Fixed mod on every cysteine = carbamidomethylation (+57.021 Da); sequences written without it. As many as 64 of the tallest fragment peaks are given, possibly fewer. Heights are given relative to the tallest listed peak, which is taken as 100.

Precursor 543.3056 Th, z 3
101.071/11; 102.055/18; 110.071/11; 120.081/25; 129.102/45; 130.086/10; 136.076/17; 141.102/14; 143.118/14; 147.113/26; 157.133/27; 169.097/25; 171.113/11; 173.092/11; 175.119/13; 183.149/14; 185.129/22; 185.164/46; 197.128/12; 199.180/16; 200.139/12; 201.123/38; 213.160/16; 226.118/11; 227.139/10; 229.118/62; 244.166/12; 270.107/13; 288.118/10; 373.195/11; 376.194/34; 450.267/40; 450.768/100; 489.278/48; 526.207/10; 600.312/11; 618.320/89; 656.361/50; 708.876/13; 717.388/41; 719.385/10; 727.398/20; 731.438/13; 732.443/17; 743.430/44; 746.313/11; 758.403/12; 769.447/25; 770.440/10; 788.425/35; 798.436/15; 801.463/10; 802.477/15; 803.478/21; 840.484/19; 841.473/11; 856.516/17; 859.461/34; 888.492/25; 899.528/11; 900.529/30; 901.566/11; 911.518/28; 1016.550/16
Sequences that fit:
- IKDDAIIAAVELSNR, probability 0.99
PTMs: none; Molecular formula: C70H122N20O24; Explained intensity: 31%; Backbone bonds with an ion: 8 of 14; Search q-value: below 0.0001; Neutral mass: 1626.895 Da; Order not fixed by the main ion series: I1-I6, S13-N14
Peak labels: {"618.320": "y5", "656.361": "b6", "489.278": "y4", "717.388": "y6", "788.425": "y7", "859.461": "y8", "376.194": "y3", "911.518": "b9", "769.447": "b7", "727.398": "b14 2+", "840.484": "b8", "102.055": "imm E", "175.119": "y1", "600.312": "y5-H2O"}

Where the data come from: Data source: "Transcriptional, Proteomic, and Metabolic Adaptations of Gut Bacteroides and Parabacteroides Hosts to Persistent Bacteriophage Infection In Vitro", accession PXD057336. The proteins had been digested by trypsin. Instrument: Orbitrap Exploris 480, HCD.